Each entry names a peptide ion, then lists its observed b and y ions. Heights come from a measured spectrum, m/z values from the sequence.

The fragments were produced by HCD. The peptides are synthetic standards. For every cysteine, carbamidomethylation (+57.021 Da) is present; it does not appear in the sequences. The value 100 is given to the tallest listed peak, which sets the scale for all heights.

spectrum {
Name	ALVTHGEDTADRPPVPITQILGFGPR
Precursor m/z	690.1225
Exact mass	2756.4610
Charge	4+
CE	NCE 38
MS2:
[175.119,40] (y(1))
[185.128,19] (b(2))
[272.172,5] (y(2))
[284.197,7] (b(3))
[329.193,18] (y(3))
[385.245,5] (b(4))
[422.874,4] (b(12)³⁺)
[455.225,4] (b(13)³⁺)
[476.262,16] (y(4))
[498.243,3] (b(10)²⁺)
[522.303,6] (b(5))
[533.283,100] (y(5))
[579.325,3] (b(6))
[633.807,10] (b(12)²⁺)
[646.367,77] (y(6))
[682.334,7] (b(13)²⁺)
[708.367,6] (b(7))
[730.860,5] (b(14)²⁺)
[759.451,28] (y(7))
[780.394,82] (b(15)²⁺)
[823.394,5] (b(8))
[828.921,6] (b(16)²⁺)
[829.439,3] (b(24)³⁺)
[885.463,11] (b(17)²⁺)
[887.510,14] (y(8))
[917.520,11] (y(17)²⁺)
[935.987,7] (b(18)²⁺)
[988.557,14] (y(9))
[1000.016,14] (b(19)²⁺)
[1559.781,3] (b(15))
}

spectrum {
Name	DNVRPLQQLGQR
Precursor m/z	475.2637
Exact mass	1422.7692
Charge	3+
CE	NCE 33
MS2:
[175.119,23] (y(1))
[180.603,1] (y(3)²⁺)
[230.077,42] (b(2))
[237.145,3] (y(4)²⁺)
[243.127,2] (b(4)²⁺)
[291.653,4] (b(5)²⁺)
[303.178,5] (y(2))
[329.146,3] (b(3))
[348.195,4] (b(6)²⁺)
[360.199,100] (y(3))
[412.225,8] (b(7)²⁺)
[470.272,3] (y(8)²⁺)
[473.283,63] (y(4))
[476.254,4] (b(8)²⁺)
[485.247,18] (b(4))
[532.796,1] (b(9)²⁺)
[548.323,38] (y(9)²⁺)
[582.299,2] (b(5))
[597.857,47] (y(10)²⁺)
[601.342,54] (y(5))
[654.878,4] (y(11)²⁺)
[695.383,31] (b(6))
[729.400,6] (y(6))
[823.442,20] (b(7))
[842.484,1] (y(7))
[939.537,6] (y(8))
[951.501,10] (b(8))
}

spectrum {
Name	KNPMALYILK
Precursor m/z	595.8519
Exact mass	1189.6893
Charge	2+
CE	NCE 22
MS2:
[147.113,10] (y(1))
[243.145,33] (b(2))
[260.197,9] (y(2))
[340.198,1] (b(3))
[373.281,2] (y(3))
[409.715,2] (b(7)²⁺)
[466.257,4] (b(8)²⁺)
[471.238,2] (b(4))
[474.783,11] (y(8)²⁺)
[522.799,3] (b(9)²⁺)
[531.804,35] (y(9)²⁺)
[536.344,5] (y(4))
[542.276,1] (b(5))
[649.428,3] (y(5))
[655.360,2] (b(6))
[720.465,5] (y(6))
[818.423,4] (b(7))
[851.506,3] (y(7))
[931.507,10] (b(8))
[948.559,100] (y(8))
[1044.591,9] (b(9))
[1062.602,45] (y(9))
}

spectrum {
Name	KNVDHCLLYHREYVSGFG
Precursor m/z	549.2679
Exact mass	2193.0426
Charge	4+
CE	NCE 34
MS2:
[223.108,75] (y(2))
[243.145,7] (b(2))
[280.129,4] (y(3))
[297.653,9] (b(5)²⁺)
[342.214,7] (b(3))
[367.161,5] (y(4))
[377.669,48] (b(6)²⁺)
[434.211,50] (b(7)²⁺)
[457.241,34] (b(4))
[479.579,4] (b(11)³⁺)
[490.753,42] (b(8)²⁺)
[522.593,60] (b(12)³⁺)
[572.284,18] (b(9)²⁺)
[576.947,100] (b(13)³⁺)
[594.299,25] (b(5))
[609.970,25] (b(14)³⁺)
[638.981,31] (b(15)³⁺)
[640.814,4] (b(10)²⁺)
[657.988,47] (b(16)³⁺)
[664.325,4] (y(11)²⁺)
[754.330,15] (b(6))
[783.386,40] (b(12)²⁺)
[800.882,24] (y(13)²⁺)
[864.917,69] (b(13)²⁺)
[867.414,13] (b(7))
[914.437,30] (y(8))
[914.452,30] (b(14)²⁺)
[980.498,10] (b(8))
[986.478,39] (b(16)²⁺)
[1143.562,7] (b(9))
}

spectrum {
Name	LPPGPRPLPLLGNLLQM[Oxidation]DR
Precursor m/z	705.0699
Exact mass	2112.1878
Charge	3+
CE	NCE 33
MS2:
[175.119,26] (y(1))
[211.144,48] (b(2))
[290.146,3] (y(2))
[339.666,2] (y(5)²⁺)
[358.216,12] (b(7)²⁺)
[414.758,5] (b(8)²⁺)
[437.181,9] (y(3))
[463.285,29] (b(9)²⁺)
[519.827,27] (b(10)²⁺)
[565.240,37] (y(4))
[576.369,2] (b(11)²⁺)
[604.879,6] (b(12)²⁺)
[618.372,8] (b(6))
[661.901,17] (b(13)²⁺)
[678.324,45] (y(5))
[715.425,7] (b(7))
[718.443,7] (b(14)²⁺)
[791.408,13] (y(6))
[828.509,25] (b(8))
[903.506,7] (y(16)²⁺)
[905.451,10] (y(7))
[912.532,7] (b(17)²⁺)
[925.562,10] (b(9))
[952.033,100] (y(17)²⁺)
[962.472,31] (y(8))
[1000.559,2] (y(18)²⁺)
[1038.646,19] (b(10))
[1075.556,6] (y(9))
[1151.730,3] (b(11))
[1208.751,3] (b(12))
[1322.794,5] (b(13))
}

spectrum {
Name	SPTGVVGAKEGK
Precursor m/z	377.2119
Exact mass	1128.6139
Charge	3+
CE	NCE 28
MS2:
[147.113,9] (y(1))
[185.092,43] (b(2))
[204.134,22] (y(2))
[295.169,20] (y(6)²⁺)
[333.177,12] (y(3))
[343.161,8] (b(4))
[344.703,30] (y(7)²⁺)
[394.237,18] (y(8)²⁺)
[422.748,54] (y(9)²⁺)
[442.230,15] (b(5))
[461.272,12] (y(4))
[473.272,91] (y(10)²⁺)
[521.798,24] (y(11)²⁺)
[532.309,13] (y(5))
[589.330,100] (y(6))
[688.399,76] (y(7))
[844.489,11] (y(9))
[945.536,6] (y(10))
}